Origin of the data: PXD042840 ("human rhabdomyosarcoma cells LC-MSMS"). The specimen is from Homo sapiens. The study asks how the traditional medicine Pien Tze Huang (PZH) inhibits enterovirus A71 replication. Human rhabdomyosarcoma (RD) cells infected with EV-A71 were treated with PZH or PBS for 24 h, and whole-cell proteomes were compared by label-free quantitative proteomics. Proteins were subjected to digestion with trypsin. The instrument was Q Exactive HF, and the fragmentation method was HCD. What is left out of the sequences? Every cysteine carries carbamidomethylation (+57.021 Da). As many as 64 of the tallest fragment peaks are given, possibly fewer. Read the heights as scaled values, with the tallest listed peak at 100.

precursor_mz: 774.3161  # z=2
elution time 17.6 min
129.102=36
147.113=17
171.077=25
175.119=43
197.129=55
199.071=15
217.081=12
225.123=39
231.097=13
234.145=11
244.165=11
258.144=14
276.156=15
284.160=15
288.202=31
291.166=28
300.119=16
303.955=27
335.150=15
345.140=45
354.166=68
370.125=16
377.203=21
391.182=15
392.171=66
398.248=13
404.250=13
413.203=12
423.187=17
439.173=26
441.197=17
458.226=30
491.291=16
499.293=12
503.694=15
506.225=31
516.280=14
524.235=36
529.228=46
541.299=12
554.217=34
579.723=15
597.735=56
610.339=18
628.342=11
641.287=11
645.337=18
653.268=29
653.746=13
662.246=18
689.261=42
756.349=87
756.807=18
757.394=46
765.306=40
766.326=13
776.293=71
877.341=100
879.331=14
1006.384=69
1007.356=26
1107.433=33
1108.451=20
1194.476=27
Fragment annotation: 877.34 y7, 776.29 y6, 1006.38 y8, 354.17 b3, 392.17 y3, 597.74 y10(2+), 197.13 a2, 529.23 y4, 175.12 y1, 689.26 y5, 765.31 parent-H2O(2+), 225.12 b2, 524.24 b5-H2O, 554.22 y9(2+), 1107.43 y9, 439.17 y7(2+), 441.20 b4, 423.19 b4-H2O, 503.69 y8(2+), 335.15 y2, 199.07 internal-ES-H2O, 231.10 internal-TE, 653.75 y11-NH3(2+), 413.20 a4, 217.08 internal-ES
Sequence: (pyro)-QIESTETSCHGCR, 99%
Molecular formula: C59H94N20O25S2; Explained intensity: 53%; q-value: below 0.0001; Organism: Homo sapiens; Observed mass: 1546.618 Da